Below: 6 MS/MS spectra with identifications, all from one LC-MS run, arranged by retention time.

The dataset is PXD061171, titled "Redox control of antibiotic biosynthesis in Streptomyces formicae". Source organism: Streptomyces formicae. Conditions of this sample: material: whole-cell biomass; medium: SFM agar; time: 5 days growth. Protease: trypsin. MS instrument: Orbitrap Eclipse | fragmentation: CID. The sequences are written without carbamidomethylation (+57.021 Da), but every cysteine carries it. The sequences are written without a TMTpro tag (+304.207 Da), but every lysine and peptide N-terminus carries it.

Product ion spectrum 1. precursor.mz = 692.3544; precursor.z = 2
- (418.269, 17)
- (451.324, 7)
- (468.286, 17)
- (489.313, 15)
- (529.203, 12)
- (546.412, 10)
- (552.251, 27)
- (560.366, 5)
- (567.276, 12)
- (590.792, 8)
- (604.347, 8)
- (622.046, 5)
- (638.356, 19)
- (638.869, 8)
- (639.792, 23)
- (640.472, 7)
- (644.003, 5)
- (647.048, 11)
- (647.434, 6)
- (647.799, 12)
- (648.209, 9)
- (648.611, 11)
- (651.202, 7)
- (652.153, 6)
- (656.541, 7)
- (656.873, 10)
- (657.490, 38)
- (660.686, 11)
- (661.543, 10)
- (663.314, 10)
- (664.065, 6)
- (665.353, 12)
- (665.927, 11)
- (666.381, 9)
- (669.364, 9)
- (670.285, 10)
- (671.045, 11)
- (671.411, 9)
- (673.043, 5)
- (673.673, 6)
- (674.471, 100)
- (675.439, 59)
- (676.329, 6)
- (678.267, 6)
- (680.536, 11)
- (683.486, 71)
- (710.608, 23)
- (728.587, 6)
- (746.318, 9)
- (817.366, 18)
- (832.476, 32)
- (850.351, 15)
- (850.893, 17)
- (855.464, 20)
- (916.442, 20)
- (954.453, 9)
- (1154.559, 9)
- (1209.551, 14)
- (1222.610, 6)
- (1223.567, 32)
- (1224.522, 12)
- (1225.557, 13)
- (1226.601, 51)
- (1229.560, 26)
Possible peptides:
1. YVAGCPGAER - strong
Share of listed intensity explained: 10%
Protein match: Putative membrane protein (KY5_5999, A0A291QHM1)
Assigned peaks: {"b1": 468.286, "y7": 746.318, "y8": 817.366, "b5": 855.464, "y9": 916.442, "b9": 1209.551}

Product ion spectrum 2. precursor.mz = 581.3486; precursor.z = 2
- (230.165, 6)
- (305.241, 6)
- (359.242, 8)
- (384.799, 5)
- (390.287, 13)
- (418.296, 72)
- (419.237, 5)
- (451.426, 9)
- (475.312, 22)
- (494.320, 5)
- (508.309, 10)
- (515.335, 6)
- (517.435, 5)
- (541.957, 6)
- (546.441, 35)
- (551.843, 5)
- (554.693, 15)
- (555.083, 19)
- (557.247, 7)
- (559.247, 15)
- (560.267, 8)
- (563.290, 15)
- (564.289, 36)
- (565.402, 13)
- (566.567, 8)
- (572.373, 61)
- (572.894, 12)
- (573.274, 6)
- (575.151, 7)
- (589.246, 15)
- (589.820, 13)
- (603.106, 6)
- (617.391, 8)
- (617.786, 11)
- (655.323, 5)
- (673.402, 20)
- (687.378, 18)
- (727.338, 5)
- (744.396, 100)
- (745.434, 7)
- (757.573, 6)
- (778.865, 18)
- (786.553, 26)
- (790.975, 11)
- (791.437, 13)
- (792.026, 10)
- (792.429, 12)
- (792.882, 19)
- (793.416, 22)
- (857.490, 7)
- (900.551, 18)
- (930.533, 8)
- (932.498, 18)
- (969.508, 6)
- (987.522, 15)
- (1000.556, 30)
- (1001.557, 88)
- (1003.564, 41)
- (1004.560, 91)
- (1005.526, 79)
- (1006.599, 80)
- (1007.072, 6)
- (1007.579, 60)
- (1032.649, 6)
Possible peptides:
1. LGPTLNSR - very strong
Share of listed intensity explained: 24%
Protein match: Putative membrane protein (KY5_4048, A0A291QC33)
Assigned peaks: {"a1": 390.287, "b1": 418.296, "b2": 475.312, "b3": 572.373, "b4": 673.402, "y6": 687.378, "y7": 744.396, "b6": 900.551}

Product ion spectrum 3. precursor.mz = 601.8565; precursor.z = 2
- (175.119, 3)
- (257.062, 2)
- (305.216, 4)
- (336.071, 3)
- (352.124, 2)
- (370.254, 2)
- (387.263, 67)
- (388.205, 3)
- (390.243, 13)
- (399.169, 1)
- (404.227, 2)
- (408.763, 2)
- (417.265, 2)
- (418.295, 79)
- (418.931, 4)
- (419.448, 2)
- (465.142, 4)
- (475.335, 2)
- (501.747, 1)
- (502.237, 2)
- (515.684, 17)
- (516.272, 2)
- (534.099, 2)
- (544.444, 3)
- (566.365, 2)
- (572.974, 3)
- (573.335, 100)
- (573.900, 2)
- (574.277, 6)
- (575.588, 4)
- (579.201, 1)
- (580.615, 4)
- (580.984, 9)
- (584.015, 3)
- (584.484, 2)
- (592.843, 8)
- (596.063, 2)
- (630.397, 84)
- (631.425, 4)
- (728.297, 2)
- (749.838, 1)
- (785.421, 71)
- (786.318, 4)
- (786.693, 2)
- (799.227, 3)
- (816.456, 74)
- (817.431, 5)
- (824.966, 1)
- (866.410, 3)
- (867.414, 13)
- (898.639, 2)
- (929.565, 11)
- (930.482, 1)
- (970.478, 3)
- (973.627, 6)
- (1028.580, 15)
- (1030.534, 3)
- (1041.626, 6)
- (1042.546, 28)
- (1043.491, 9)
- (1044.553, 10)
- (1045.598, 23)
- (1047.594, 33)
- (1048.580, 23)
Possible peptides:
1. IPDADLVR - strong
Share of listed intensity explained: 63%
Protein match: D-inositol 3-phosphate glycosyltransferase (KY5_0165c, A0A291Q0Y9)
Assigned peaks: {"y1": 175.119, "tag ion": 305.216, "y3-NH3": 370.254, "y3": 387.263, "b1": 418.295, "y5": 573.335, "precursor-H2O++": 592.843, "b3": 630.397, "y7": 785.421, "b5": 816.456, "b7": 1028.580}

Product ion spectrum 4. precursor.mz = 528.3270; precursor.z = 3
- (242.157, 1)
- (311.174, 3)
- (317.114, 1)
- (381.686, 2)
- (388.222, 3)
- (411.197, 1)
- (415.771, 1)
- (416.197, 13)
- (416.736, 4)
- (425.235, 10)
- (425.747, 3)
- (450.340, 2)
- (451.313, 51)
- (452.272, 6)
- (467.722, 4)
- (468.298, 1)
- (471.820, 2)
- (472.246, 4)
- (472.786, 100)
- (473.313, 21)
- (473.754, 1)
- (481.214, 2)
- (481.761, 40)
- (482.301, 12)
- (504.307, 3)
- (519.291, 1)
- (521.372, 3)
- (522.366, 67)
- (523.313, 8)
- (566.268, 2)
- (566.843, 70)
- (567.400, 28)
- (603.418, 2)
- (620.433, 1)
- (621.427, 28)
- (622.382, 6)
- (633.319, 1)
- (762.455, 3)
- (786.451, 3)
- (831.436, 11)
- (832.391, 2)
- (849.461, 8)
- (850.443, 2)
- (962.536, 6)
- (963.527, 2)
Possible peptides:
1. NTLESLVAK - very strong
Share of listed intensity explained: 34%
Protein match: Regulatory protein (KY5_0675, A0A291Q2E2)
Assigned peaks: {"y1": 451.313, "y2": 522.366, "y7-H2O++": 523.313, "y3-H2O": 603.418, "y3": 621.427, "b4": 762.455, "b5-H2O": 831.436, "b5": 849.461, "b6": 962.536, "b6 M+1": 963.527}

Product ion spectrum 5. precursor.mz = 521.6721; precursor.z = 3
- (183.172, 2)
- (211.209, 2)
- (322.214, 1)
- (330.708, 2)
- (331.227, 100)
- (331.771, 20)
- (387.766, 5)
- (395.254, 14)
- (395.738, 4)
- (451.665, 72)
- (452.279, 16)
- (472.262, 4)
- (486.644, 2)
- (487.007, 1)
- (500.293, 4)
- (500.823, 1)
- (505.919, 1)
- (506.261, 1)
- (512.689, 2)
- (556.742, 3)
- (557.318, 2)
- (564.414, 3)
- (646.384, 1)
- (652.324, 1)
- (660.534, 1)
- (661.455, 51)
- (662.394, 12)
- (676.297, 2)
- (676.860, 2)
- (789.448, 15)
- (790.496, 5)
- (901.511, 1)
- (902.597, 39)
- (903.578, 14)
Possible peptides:
1. IEELLPIK - strong
Share of listed intensity explained: 43%
Protein match: DNA ligase (ligA, A0A291QFV7)
Assigned peaks: {"y3++": 331.227, "y4++": 387.766, "y2": 564.414, "y3": 661.455, "b4": 789.448}

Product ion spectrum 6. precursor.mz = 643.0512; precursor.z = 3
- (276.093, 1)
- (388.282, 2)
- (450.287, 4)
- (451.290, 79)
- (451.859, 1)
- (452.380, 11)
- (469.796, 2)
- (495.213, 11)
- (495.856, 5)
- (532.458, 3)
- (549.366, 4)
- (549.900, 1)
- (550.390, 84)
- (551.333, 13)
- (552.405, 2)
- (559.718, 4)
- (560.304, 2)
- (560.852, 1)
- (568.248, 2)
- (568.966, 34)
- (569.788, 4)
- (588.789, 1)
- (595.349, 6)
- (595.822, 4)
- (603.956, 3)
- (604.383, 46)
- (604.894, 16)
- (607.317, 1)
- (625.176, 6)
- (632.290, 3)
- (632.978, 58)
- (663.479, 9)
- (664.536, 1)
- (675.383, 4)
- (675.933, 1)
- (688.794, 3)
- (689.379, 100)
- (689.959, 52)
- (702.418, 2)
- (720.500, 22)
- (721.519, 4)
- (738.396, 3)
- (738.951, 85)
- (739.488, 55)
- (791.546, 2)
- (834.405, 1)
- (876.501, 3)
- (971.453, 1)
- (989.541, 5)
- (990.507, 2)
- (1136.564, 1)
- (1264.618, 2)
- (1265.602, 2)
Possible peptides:
1. EEIAEIFAGIVK - strong
Share of listed intensity explained: 27%
Protein match: ATP-dependent zinc metalloprotease FtsH (ftsH, A0A291QCN8)
Assigned peaks: {"y6++": 469.796, "y2": 550.390, "y3": 663.479, "y4": 720.500, "y11-NH3++": 738.951, "y5": 791.546, "b5": 876.501, "b6": 989.541}